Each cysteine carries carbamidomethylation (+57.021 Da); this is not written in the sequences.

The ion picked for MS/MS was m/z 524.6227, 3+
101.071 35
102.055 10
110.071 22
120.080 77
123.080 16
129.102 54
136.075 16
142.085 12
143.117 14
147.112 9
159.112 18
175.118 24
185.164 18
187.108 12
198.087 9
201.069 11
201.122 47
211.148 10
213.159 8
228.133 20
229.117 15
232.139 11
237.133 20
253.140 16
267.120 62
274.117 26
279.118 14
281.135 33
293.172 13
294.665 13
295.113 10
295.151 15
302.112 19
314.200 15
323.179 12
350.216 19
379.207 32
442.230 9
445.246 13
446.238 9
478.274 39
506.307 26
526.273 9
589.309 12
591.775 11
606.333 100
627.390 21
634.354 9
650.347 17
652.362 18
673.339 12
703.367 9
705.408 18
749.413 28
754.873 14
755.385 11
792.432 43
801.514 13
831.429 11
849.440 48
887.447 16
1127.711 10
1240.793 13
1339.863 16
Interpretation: PSK(lac)GPLQSVQVFGR 75%
Annotated peaks: 101.071: imm Q, 120.080: imm F, 175.118: y1, 232.139: y2, 379.207: y3, 442.230: b4, 478.274: y4, 589.309: y5-NH3, 606.333: y5, 634.354: b6-H2O, 652.362: b6, 792.432: y7, 849.440: b8-H2O

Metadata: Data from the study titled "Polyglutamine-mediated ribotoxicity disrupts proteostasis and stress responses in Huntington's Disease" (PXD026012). The study's record names Homo sapiens and Mus musculus. The sample: method: HCD, Orbitrap MS/MS peak list (MaxQuant). The proteins were cleaved with trypsin. Fragment peaks have been charge-reduced to 1+ wherever their charge could be determined.